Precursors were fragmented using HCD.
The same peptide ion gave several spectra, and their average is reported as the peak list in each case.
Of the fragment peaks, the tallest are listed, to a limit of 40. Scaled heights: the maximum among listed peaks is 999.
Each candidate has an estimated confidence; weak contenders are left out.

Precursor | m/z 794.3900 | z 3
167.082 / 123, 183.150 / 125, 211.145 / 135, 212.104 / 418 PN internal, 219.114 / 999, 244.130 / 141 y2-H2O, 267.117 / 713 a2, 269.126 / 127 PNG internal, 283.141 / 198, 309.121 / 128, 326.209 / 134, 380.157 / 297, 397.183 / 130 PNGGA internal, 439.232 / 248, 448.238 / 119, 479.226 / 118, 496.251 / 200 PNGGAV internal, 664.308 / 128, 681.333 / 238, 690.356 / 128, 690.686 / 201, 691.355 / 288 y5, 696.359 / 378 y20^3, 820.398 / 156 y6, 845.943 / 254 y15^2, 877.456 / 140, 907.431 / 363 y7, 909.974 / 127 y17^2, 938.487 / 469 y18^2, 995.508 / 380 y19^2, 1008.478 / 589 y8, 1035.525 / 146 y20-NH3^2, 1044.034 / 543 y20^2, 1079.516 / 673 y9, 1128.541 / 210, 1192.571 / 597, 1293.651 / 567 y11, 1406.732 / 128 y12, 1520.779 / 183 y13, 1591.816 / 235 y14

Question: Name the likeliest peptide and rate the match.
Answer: YMPNGGAVANITLATSESWRDK (0.99)